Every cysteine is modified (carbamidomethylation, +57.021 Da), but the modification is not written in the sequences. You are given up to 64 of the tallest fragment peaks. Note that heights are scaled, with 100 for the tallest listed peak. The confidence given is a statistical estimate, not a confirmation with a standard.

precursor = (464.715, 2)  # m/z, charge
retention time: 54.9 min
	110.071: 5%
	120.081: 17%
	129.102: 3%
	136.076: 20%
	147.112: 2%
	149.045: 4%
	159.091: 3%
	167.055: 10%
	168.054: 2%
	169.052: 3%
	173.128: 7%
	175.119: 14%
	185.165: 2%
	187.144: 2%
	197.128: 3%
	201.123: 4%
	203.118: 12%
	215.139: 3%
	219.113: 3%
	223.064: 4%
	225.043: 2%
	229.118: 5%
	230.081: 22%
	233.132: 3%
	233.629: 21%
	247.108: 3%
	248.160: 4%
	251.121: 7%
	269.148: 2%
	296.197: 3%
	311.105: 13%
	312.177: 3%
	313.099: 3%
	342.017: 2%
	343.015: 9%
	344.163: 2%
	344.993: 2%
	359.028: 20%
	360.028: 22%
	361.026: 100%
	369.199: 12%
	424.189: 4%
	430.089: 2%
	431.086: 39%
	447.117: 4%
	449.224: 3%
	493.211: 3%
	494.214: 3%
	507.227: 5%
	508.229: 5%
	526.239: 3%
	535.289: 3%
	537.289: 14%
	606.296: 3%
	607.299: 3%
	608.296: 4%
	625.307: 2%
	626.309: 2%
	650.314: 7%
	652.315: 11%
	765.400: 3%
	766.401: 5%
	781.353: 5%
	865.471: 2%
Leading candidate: FMDTWTK, 90%
Modified residues: none | Molecular formula: C43H61N9O12S | Matched intensity: 10% | Bond coverage: 5 of 6 | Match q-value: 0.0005 | Precursor neutral mass: 927.415 Da | Order not fixed by the main ion series: T4-W5
Peaks accounted for:
147.112,y1
248.160,y2
535.289,y4
650.314,y5
781.353,y6
129.102,y1-H2O
251.121,a2
120.081,Imm-F
159.091,Imm-W
Likely co-fragmented peptide: YM[Oxidation]ITVIDAPGHR (3+, m/z 463.57): y1 175.119, b2 311.105, y2 312.177, y3 369.199, b3 424.189, y5 537.289, y6 652.315, y7 765.400

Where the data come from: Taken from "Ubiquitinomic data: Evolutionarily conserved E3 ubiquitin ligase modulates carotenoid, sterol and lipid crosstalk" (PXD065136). Organism: Phaffia rhodozyma. Sample conditions: strain: CBS 6938; material: cells; time: 12 h culture; extract: K-ε-GG ubiquitin remnant peptide enrichment. Cleaved with trypsin. Run on Q Exactive HF-X, fragmented with HCD.